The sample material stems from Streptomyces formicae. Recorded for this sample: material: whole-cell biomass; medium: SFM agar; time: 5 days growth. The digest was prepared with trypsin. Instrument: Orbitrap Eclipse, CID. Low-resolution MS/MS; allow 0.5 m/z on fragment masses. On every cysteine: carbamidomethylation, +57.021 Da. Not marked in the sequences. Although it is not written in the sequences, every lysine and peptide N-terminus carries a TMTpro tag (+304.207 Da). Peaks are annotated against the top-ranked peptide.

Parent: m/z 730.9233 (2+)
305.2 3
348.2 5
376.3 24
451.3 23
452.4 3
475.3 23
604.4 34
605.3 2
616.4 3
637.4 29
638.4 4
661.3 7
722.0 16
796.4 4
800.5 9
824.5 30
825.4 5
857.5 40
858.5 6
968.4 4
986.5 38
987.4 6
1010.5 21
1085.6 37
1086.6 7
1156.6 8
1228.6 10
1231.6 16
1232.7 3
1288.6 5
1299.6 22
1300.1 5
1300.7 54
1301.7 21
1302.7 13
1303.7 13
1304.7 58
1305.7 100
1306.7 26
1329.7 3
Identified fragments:
| m/z | ion |
|---|---|
| 451.3 | y1 +K |
| 637.4 | y2 +W |
| 800.5 | y3 +Y |
| 857.5 | y4 +G |
| 986.5 | y5 +E |
| 1085.6 | y6 +V |
| 376.3 | b1 +A |
| 475.3 | b2 +V |
| 604.4 | b3 +E |
| 661.3 | b4 +G |
| 824.5 | b5 +Y |
| 1010.5 | b6 +W |
| 968.4 | y5-H2O |
| 348.2 | a1 |
| 796.4 | a5 |
| 722.0 | precursor-H2O++ |
| 452.4 | y1 isotope |
| 605.3 | b3 isotope |
| 638.4 | y2 isotope |
| 825.4 | b5 isotope |
| 858.5 | y4 isotope |
| 987.4 | y5 isotope |
| 1086.6 | y6 isotope |
What it could be: {"AVEGYWK": "very high, 99%"}
PTMs: only the fixed ones; Cleavages seen: 6 of 6; Protein: 5-methyltetrahydropteroyltriglutamate--homocysteine methyltransferase (metE, A0ABY3WUU0); Position in protein: 29-35